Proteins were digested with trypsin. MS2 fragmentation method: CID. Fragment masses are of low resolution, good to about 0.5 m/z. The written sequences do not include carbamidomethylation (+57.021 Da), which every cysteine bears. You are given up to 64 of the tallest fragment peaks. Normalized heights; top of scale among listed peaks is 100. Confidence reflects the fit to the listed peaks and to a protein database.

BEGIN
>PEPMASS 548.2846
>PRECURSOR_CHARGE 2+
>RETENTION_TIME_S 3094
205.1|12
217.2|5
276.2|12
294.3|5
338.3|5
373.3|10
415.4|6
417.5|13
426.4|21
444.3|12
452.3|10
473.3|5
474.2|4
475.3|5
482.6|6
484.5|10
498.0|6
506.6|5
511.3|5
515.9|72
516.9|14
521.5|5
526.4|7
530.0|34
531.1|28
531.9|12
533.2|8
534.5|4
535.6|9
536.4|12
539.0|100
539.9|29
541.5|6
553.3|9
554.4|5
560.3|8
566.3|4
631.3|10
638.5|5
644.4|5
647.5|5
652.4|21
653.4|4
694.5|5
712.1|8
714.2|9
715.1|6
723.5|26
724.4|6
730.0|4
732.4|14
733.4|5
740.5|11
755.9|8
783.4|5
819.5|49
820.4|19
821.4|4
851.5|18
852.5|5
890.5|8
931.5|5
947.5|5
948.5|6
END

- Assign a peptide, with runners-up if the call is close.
  1. MLQAVTNYR, very high

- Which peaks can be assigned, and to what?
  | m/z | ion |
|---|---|
| 338.3 | y2 |
| 452.3 | y3 |
| 553.3 | y4 |
| 652.4 | y5 |
| 723.5 | y6 |
| 851.5 | y7 |
| 373.3 | b3 |
| 444.3 | b4 |
| 644.4 | b6 |
| 536.4 | y4-NH3 |
| 417.5 | y7-H2O^2+ |
| 947.5 | y8-NH3 |
| 526.4 | b5-NH3 |
| 740.5 | b7-H2O |
| 217.2 | a2 |
| 426.4 | y7^2+ or b4-H2O |
| 539.0 | precursor-H2O^2+ |
| 653.4 | y5 isotope |
| 724.4 | y6 isotope |
| 852.5 | y7 isotope |

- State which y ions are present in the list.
  y2, y3, y4, y5, y6 and y7.

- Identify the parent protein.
  Mannose-P-dolichol utilization defect 1 protein homolog (A0A8W8ILA7), residues 170 to 178 (not unique: other genes encoding it, 3).

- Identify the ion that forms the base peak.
  m/z: 539.0 | Ion: precursor-H2O^2+ | Description: the whole peptide after loss of water